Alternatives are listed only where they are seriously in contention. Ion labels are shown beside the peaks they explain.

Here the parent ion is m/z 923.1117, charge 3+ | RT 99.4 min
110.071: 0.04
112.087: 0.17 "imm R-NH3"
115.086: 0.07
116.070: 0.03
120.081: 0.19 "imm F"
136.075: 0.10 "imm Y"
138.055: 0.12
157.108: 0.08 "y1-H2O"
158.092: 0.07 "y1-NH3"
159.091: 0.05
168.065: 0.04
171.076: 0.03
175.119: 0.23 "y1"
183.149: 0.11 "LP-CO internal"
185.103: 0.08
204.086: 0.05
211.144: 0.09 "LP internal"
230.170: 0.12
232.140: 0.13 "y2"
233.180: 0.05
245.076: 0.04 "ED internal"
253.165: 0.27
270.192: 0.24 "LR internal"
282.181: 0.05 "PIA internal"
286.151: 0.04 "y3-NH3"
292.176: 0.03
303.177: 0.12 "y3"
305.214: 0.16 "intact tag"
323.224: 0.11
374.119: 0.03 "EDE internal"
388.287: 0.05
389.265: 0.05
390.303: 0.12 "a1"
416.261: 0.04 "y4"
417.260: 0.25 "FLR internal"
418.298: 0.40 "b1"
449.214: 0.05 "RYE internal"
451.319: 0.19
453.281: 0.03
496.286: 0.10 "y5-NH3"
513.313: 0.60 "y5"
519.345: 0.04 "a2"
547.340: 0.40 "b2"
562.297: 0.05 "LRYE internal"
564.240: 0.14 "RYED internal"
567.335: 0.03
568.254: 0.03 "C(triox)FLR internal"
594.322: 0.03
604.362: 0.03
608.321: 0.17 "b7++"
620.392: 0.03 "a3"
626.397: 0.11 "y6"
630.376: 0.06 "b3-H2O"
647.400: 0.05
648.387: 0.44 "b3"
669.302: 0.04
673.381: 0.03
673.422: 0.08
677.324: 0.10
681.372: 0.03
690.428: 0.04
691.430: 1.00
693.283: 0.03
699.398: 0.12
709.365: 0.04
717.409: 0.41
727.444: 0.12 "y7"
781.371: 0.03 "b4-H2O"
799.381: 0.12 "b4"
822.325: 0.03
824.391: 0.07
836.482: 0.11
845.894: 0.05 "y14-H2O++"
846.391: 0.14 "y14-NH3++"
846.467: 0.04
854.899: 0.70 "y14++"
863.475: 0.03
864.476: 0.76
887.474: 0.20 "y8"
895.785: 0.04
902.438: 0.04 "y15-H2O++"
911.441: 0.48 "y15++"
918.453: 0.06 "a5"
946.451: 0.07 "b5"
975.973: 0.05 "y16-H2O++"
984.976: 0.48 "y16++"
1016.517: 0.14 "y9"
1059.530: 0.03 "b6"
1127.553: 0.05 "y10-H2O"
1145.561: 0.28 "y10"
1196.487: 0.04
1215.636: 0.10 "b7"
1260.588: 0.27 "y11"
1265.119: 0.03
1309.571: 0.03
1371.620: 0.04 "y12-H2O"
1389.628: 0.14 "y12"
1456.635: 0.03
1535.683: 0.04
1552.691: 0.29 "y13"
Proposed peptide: (tmtpro)-LETC(triox)FLRYEDEEC(cam)TLPIAGR, strong, 90%
Mods: a TMTpro tag on the N-terminus, trioxidation on C4 and carbamidomethylation on C13
Formula: C112[13C]7H188N28[15N]2O41S2
Monoisotopic mass: 2766.3165 Da
Mass error: -1.2 ppm
Bond coverage: 19 of 19
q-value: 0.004
Taxon: Homo sapiens
Order not shown by the fragments: none

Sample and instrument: Sample organism: Homo sapiens. The enzyme used for digestion was trypsin. Measured on Orbitrap Exploris 480 (HCD).